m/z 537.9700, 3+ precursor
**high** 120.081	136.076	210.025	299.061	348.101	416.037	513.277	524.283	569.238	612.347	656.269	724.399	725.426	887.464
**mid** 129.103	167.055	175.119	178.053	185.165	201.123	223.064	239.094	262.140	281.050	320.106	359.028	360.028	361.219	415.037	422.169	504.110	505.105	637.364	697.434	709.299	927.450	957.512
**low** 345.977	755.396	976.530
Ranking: {"NRLEVIYSLYSVR": "99%"}
Theoretical neutral mass: 1610.8780 Da | Mass error: +6.3 ppm | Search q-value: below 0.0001 | From protein: NADH dehydrogenase [ubiquinone] iron-sulfur protein 3, mitochondrial (nuo-2, Q86NC2) | Species: Caenorhabditis elegans | Order not shown by the fragments: N1-E4, S11-V12
Fragment matches: 175.119 [y1], 361.219 [y3], 524.283 [y4], 637.364 [y5], 724.399 [y6], 887.464 [y7], 513.277 [b4], 612.347 [b5], 725.426 [b6], 957.512 [b8-18], 697.434 [a6], 136.076 [imm(Y)]

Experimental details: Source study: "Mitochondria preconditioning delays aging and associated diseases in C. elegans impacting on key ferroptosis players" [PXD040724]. Sampled organism(s): Caenorhabditis elegans. The sample: material: whole worms; extract: tryptic digest of worm lysate. Protease used: trypsin. Instrument used: Q Exactive.